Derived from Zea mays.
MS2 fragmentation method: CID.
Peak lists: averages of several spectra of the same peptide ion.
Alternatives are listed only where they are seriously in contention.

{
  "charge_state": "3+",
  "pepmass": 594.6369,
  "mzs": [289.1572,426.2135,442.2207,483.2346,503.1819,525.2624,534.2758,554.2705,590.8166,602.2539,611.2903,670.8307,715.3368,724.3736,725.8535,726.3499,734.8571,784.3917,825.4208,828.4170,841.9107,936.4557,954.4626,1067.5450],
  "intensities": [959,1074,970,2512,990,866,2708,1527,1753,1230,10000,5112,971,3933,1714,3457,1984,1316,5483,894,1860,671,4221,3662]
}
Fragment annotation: y3 +GGR 289.16, y4 +H 426.21, y5 +G 483.23, y6 +A 554.27, y7 +G 611.29, y8 +L 724.37, y9 +T 825.42, y10 +E 954.46, y11 +L 1067.55, y11²⁺ 534.28, y12²⁺ +I 590.82, y13²⁺ +C[+57.0215] 670.83, y14²⁺ +Q 734.86, y15²⁺ +V 784.39, y16²⁺ +D 841.91, b4 442.22, b5 +C[+57.0215] 602.25, b6 +I 715.34, b7 +L 828.42, y10-H2O 936.46, y14-H2O²⁺ 725.85, y14-NH3²⁺ 726.35, internal-DVQC[+57.0215] 503.18
Best candidate: VDVQC[+57.0215]ILETLGAGHGGR
Chance of being right: 0.99
PTMs: carbamidomethylation on C5; Monoisotopic mass: 1780.8890 Da